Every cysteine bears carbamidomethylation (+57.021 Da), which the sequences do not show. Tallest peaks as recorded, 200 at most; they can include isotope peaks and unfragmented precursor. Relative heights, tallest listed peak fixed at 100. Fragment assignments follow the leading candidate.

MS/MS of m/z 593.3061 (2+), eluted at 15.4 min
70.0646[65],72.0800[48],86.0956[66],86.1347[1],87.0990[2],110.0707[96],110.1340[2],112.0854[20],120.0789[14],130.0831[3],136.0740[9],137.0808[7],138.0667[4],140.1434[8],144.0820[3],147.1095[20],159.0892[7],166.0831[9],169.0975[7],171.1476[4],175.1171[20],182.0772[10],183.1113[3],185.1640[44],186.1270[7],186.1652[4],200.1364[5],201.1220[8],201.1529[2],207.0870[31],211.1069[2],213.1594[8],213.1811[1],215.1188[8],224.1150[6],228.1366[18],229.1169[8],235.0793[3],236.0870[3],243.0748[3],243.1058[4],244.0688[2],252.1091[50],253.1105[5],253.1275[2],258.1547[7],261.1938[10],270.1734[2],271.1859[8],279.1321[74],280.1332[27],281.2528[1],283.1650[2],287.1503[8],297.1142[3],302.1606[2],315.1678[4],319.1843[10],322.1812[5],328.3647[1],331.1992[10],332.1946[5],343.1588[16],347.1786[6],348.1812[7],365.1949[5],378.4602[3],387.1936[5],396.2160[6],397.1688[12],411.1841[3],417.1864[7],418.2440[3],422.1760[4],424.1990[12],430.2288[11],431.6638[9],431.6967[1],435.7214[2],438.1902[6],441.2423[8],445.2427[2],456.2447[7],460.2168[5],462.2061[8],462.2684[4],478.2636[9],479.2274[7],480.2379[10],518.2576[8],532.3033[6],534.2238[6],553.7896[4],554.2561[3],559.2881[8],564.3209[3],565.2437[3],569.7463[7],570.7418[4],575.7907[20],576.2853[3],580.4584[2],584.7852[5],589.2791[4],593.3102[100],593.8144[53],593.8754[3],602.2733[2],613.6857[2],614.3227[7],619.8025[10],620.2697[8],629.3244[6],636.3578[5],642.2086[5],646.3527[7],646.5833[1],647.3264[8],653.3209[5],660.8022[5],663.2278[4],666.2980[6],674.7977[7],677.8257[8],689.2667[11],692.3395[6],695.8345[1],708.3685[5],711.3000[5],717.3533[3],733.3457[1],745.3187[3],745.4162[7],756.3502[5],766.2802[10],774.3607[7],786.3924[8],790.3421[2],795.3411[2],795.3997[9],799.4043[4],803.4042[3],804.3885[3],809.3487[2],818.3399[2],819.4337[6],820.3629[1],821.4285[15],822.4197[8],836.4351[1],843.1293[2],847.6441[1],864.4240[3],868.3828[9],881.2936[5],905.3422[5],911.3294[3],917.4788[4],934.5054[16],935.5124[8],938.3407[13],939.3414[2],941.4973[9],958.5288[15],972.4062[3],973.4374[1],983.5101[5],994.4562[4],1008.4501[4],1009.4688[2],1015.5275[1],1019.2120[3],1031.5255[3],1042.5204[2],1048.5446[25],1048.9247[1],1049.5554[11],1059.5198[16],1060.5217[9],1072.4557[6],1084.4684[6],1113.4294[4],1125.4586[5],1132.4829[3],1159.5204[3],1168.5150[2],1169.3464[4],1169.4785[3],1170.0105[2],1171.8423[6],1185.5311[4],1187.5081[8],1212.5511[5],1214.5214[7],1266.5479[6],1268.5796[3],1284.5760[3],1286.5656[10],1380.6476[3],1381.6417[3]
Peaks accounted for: 86.0956 (imm L/I), 87.0990 (imm L/I isotope), 110.0707 (imm H), 112.0854 (imm R-NH3), 120.0789 (imm F), 175.1171 (y1), 224.1150 (a2), 235.0793 (b2-NH3), 252.1091 (b2), 253.1105 (b2 isotope), 322.1812 (y2), 347.1786 (b3-H2O), 365.1949 (b3), 418.2440 (y3-NH3), 424.1990 (b8-NH3 2+), 462.2061 (b4-NH3), 479.2274 (b4), 584.7852 (parent-NH3 2+), 593.3102 (parent 2+), 593.8144 (parent 2+ isotope), 620.2697 (b6-NH3), 636.3578 (y5), 733.3457 (b7-H2O), 803.4042 (y7-H2O), 804.3885 (y7-NH3), 821.4285 (y7), 836.4351 (a8), 864.4240 (b8), 917.4788 (y8-NH3), 934.5054 (y8), 935.5124 (y8 isotope), 994.4562 (b9-NH3), 1031.5255 (y9-NH3), 1048.5446 (y9), 1049.5554 (y9 isotope)
Proposed sequence: HNINASNIFR
Confidence: 0.99
Other candidates: -
Error: -6.2 ppm | Backbone bonds with an ion: 7 of 9 | Protein match: Carboxypeptidase regulatory-like domain-containing protein (SapgrDRAFT_1579, J1I3K0) | Precursor neutral mass: 1184.598 Da

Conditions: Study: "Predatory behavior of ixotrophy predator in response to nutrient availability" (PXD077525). Organism(s): Saprospira sp. CCB-QB6. The peptides come from proteins digested with trypsin. Instrument = 6550 iFunnel Q-TOF LC/MS; fragmentation = CID.